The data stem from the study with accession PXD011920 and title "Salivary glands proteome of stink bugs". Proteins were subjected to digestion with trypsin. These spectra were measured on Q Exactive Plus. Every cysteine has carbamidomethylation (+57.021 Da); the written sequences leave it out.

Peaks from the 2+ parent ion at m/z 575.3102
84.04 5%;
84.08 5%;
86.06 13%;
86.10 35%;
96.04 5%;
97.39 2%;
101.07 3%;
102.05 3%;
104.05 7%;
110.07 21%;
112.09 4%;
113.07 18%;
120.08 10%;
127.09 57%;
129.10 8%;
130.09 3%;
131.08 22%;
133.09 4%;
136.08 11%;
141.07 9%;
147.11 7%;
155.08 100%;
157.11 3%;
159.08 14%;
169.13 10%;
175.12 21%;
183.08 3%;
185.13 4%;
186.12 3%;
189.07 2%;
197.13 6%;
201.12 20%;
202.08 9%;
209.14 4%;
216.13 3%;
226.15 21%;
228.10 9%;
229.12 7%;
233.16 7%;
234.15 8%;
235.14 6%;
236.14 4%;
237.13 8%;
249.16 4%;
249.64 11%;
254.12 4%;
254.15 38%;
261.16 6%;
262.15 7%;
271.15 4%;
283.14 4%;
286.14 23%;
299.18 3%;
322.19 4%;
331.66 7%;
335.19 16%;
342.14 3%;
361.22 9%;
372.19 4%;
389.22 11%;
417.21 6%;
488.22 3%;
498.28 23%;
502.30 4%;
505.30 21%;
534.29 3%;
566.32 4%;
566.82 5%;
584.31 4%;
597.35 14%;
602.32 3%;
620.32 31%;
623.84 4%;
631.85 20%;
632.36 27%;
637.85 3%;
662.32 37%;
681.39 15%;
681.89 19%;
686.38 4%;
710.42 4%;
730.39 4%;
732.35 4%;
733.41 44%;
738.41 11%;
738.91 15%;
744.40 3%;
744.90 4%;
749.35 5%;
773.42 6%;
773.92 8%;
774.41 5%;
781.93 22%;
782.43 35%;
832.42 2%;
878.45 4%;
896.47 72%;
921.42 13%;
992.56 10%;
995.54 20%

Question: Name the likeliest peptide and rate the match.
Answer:
1. GPVYIDGLTSK (99%)

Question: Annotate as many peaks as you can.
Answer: 147.11 -> y1; 234.15 -> y2; 335.19 -> y3; 505.30 -> y5; 620.32 -> y6; 733.41 -> y7; 896.47 -> y8; 995.54 -> y9; 498.28 -> y9²⁺; 155.08 -> b2; 254.15 -> b3; 417.21 -> b4; 129.10 -> y1-H2O; 130.09 -> y1-NH3; 216.13 -> y2-H2O; 602.32 -> y6-H2O; 236.14 -> b3-H2O; 127.09 -> a2; 226.15 -> a3; 389.22 -> a4; 169.13 -> internal PV-CO; 197.13 -> internal PV; 201.12 -> internal ID-CO; 229.12 -> internal ID; 286.14 -> internal IDG; 84.08 -> immonium K-NH3; 86.10 -> immonium L/I; 136.08 -> immonium Y

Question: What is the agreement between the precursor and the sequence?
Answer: Theory gives m/z 575.3111; the error is then -1.6 ppm.

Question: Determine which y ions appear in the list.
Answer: y1, y2, y3, y5, y6, y7, y8 and y9.

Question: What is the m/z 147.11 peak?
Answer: The ion y1 accounts for m/z 147.11: the last residue (K), charge 1+.